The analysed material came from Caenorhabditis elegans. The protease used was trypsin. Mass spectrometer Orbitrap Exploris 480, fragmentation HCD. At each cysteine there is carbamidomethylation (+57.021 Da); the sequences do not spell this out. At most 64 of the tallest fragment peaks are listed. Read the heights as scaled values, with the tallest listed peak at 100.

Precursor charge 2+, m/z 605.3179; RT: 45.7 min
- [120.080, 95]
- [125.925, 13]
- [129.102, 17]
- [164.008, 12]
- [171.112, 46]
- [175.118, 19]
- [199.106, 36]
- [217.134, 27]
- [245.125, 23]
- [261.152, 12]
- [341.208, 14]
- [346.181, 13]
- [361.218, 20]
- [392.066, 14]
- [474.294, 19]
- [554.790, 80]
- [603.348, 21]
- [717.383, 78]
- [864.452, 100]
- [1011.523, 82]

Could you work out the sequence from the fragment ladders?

Taking the precursor at m/z 605.3179 with its charge of 2+, we get a neutral mass of 1208.621 Da.

y-ion ladder, read starting at the C-terminus, from H2O plus a proton (19.018):
y1 175.118: +156.100 = R
y3 361.218: +186.100 = a mass that would fit S + V
y4 474.294: +113.076 = L/I
y5 603.348: +129.054 = E
y6 717.383: +114.035 = N
y7 864.452: +147.069 = F
y8 1011.523: +147.071 = F
From the last y ion to the whole peptide (MH+): 198.11 = a mass that would fit P + T

Putting the steps together: <gap 198.11>FFNEL<gap 186.100>R. This is not a full sequence. L = Leu or Ile.

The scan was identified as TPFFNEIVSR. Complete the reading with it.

TP weighs 198.100, for the gap of 198.11.
VS weighs 186.100, for the gap of 186.100.
The peptide's calculated mass is 1208.619 Da.

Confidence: 99%
Marked peaks: 120.08 -> F immonium, 171.11 -> a2+, 175.12 -> y1+, 199.11 -> b2+, 245.13 -> y2-NH3+, 361.22 -> y3+, 474.29 -> y4+, 554.79 -> y9++, 603.35 -> y5+, 717.38 -> y6+, 864.45 -> y7+, 1011.52 -> y8+